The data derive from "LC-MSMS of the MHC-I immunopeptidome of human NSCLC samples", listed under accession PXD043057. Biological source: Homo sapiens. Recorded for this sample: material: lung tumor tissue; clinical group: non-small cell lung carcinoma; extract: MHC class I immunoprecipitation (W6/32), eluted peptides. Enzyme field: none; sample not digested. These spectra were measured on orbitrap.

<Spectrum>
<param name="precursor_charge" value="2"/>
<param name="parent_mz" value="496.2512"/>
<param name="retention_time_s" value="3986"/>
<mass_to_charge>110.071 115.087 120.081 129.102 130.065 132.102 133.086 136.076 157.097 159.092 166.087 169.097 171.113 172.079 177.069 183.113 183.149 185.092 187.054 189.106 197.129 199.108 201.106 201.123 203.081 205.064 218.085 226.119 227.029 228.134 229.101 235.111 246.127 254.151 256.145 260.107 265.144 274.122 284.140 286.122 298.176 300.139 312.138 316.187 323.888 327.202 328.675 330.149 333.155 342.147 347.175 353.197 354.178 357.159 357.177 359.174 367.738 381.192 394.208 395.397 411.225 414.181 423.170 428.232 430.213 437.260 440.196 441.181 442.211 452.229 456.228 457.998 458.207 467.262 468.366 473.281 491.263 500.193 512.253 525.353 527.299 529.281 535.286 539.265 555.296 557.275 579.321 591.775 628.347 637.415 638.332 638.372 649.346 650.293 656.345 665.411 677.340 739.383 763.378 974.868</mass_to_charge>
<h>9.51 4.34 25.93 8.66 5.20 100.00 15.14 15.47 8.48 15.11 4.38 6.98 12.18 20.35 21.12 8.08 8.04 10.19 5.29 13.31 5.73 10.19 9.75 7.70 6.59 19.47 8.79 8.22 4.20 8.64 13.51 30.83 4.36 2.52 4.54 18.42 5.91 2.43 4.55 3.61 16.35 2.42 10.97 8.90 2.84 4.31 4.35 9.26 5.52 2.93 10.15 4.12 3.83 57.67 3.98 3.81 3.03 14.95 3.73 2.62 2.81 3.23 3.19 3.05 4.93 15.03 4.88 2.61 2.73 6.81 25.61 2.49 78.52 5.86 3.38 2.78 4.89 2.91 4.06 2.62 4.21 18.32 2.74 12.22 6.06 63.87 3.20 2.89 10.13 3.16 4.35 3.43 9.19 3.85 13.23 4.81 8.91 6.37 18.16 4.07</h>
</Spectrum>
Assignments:
132.102 → y1
458.207 → b4
557.275 → b5
357.159 → int. PMQ
235.111 → y2
456.228 → int. PMQV
529.281 → a5
656.345 → b6
539.265 → b5-H2O
171.113 → a2
312.138 → b3-H2O
199.108 → b2
628.347 → a6
330.149 → b3
739.383 → b7-H2O
555.296 → int. PMQVV
430.213 → a4
440.196 → b4-H2O
638.332 → b6-H2O
327.202 → int. QVV
359.174 → int. MQV
441.181 → b4-NH3
Proposed peptide: TPMQVVTCL
Probability: 99%
Also possible: nothing close
Error: +0.0 ppm
Share of listed intensity explained: 46%
Cleavages seen: 7 of 8
Source protein: Nischarin (NISCH, Q9Y2I1)
Protein positions: 1250-1258